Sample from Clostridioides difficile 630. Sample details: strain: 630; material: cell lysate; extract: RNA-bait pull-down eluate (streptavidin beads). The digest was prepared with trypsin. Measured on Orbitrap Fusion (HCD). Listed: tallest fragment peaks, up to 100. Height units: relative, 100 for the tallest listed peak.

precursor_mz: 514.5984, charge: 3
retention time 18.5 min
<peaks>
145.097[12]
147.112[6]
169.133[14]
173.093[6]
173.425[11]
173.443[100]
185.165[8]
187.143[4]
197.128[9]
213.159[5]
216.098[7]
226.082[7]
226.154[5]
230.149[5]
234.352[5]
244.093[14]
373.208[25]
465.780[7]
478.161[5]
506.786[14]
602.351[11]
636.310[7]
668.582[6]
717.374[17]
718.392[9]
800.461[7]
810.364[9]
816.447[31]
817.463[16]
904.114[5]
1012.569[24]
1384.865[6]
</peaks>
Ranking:
* ATNENPVVDTKPEK [near certain]
Mods: none
Theoretical neutral mass: 1540.7733 Da
Intensity explained: 35%
Protein match: DNA FtsK/SpoIIIE translocase (ftsK, Q18BI9)
Residues: 291-304
Precursor neutral mass: 1540.773 Da
What each peak is:
  816.447 y(7)+
  373.208 y(3)+
  1012.569 y(9)+
  717.374 y(6)+
  506.786 y(9)++
  145.097 a(2)+
  602.351 y(5)+
  173.093 b(2)+
  147.112 y(1)+